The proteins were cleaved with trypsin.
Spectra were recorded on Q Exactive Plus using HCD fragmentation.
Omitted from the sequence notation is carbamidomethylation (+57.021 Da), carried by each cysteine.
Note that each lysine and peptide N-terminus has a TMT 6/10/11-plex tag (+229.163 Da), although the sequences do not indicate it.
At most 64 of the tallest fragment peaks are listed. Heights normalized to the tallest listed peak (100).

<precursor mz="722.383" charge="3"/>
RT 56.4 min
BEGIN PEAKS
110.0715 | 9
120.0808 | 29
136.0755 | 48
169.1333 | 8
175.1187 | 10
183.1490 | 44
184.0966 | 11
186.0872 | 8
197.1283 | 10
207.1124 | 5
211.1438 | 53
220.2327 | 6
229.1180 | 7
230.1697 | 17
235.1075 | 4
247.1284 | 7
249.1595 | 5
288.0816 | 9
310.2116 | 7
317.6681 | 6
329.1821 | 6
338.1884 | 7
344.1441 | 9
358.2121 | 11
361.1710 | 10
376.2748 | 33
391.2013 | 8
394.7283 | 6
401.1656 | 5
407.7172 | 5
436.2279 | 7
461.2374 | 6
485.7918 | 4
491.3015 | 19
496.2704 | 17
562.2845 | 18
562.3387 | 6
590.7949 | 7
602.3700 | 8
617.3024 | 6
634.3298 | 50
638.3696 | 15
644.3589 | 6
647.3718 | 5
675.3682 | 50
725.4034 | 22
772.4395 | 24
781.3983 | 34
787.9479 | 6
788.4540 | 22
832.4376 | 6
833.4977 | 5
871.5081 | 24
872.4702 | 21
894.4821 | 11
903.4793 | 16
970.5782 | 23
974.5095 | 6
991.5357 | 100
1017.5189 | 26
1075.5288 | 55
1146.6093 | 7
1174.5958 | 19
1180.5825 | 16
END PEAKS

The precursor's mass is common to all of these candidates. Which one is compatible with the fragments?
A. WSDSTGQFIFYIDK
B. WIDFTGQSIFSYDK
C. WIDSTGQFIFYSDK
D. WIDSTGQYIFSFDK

D fits best. b and y ions matched to peaks: 2 for A, 3 for B, 5 for C and 9 for D.

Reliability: 99%
Peak assignments: 120.08 -> imm. F, 136.08 -> imm. Y, 230.17 -> cleaved tag, 376.27 -> y1, 491.30 -> y2, 638.37 -> y3, 644.36 -> b3, 725.40 -> y4, 832.44 -> b5, 872.47 -> y5, 1017.52 -> b7, 1180.58 -> b8
Further peaks fit a co-eluting peptide: ACTLLDNGVPLFPNTFR (3+), giving 175.12 -> y1, 461.24 -> b2, 562.28 -> b3, 634.33 -> y5, 675.37 -> b4, 781.40 -> y6, 788.45 -> b5, 894.48 -> y7, 903.48 -> b6, 991.54 -> y8